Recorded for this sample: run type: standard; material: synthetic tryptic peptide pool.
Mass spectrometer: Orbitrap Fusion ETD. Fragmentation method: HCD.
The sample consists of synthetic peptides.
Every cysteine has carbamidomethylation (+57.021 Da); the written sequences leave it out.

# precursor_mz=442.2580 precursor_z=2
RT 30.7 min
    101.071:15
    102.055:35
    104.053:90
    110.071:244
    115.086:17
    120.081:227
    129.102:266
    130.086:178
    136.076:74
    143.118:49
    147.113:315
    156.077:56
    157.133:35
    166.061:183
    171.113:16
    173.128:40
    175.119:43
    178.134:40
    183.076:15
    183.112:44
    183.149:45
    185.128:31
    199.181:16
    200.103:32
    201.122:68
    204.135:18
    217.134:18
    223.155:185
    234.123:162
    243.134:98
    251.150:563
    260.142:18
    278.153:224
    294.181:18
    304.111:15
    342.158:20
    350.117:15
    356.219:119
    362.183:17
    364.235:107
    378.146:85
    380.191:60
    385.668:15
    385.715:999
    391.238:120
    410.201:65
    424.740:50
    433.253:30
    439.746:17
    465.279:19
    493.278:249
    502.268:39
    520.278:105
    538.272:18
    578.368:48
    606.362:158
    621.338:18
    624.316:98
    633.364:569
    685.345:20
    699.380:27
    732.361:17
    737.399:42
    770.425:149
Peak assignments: y6++ = 385.715; y5 = 633.364; b2 = 251.150; y1 = 147.113; y1-H2O = 129.102; b4 = 493.278; imm. H = 110.071; y2 = 278.153; a2 = 223.155; y1-NH3 = 130.086; b5 = 606.362; y6 = 770.425; y3 = 391.238; int. LEI = 356.219; b3 = 364.235; y4 = 520.278; int. LE = 243.134; imm. M = 104.053; int. HLE = 380.191; a5 = 578.368; b6 = 737.399; y4-H2O = 502.268; imm. E = 102.055; precursor-H2O++ = 433.253; a4 = 465.279; y2-H2O = 260.142; int. HLE-H2O = 362.183
ID: LHLEIMK
How sure: 99%
PTMs: none
Chemical formula: C40H70N10O10S
Share of listed intensity explained: 74%
Backbone bonds with an ion: 6 of 6
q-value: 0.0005
Measured neutral mass: 882.501 Da
Termini: one end was not made by the enzyme
Stretches of unproven order: none